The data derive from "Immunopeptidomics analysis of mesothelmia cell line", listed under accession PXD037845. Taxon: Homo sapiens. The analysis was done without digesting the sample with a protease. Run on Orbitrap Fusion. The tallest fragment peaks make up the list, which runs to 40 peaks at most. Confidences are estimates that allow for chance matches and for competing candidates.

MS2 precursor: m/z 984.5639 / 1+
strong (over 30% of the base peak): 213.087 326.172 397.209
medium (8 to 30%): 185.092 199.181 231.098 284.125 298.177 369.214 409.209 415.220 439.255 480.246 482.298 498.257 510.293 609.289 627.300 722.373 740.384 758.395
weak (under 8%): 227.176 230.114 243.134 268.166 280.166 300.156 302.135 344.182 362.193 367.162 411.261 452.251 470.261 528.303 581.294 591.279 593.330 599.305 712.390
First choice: ATLEILIPD [0.85] or LIPDIATEL [0.05]
Another sequence also explains some of the peaks.
Modifications: none; Formula: C45H77N9O15; Explained intensity: 51%
Interpreted peaks for the leading candidate:
  231.098 y2
  344.182 y3
  415.220 b4
  528.303 b5
  213.087 y2-H2O
  326.172 y3-H2O
  439.255 y4-H2O
  397.209 b4-H2O
  510.293 b5-H2O